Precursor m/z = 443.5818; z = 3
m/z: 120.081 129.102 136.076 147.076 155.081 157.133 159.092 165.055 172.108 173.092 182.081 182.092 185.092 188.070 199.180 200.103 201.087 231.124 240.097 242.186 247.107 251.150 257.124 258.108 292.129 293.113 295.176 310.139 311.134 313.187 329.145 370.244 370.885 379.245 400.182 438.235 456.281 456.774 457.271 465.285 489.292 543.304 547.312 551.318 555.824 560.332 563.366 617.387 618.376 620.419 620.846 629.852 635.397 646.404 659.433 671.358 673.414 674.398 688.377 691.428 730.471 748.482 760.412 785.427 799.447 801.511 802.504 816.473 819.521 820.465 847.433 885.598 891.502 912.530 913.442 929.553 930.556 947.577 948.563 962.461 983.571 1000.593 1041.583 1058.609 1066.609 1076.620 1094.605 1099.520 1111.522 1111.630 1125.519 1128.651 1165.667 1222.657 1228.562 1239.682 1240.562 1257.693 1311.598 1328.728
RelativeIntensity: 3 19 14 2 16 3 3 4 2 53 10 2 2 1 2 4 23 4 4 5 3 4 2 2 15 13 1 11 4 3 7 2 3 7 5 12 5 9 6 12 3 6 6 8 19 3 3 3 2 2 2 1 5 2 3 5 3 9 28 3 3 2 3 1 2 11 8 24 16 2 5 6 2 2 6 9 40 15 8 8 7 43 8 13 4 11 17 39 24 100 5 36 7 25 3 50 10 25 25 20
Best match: AEQAIKHLKQY
Match probability: 60%
Runners-up: AEQALKHLKQY, probability 35%
Measured neutral mass: 1327.724 Da
Identified fragments for the leading candidate: [(182.081, "y1"), (310.139, "y2"), (438.235, "y3"), (551.318, "y4"), (688.377, "y5"), (816.473, "y6"), (929.553, "y7"), (465.285, "y7²⁺"), (1000.593, "y8"), (1128.651, "y9"), (1257.693, "y10"), (201.087, "b2"), (329.145, "b3"), (400.182, "b4"), (891.502, "b8"), (292.129, "y2-H2O"), (293.113, "y2-NH3"), (799.447, "y6-NH3"), (912.530, "y7-NH3"), (983.571, "y8-NH3"), (1111.630, "y9-NH3"), (1239.682, "y10-H2O"), (311.134, "b3-H2O"), (760.412, "b7-H2O"), (173.092, "a2"), (1328.728, "p"), (172.108, "internal QA-CO"), (200.103, "internal QA"), (240.097, "internal EQ-H2O"), (242.186, "internal IK"), (251.150, "internal HL"), (258.108, "internal EQ"), (313.187, "internal QAI"), (370.244, "internal LKQ"), (379.245, "internal IKH"), (136.076, "imm(Y)")]

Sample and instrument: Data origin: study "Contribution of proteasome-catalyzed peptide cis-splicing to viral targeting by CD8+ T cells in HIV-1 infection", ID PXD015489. Source organism: Homo sapiens. Experimental condition: strain: C8166; material: T cell line cells; treatment: uninfected; extract: HLA class I-bound peptides (W6/32 immunoprecipitation). Protease digestion: not performed. The instrument used was Orbitrap Fusion Lumos.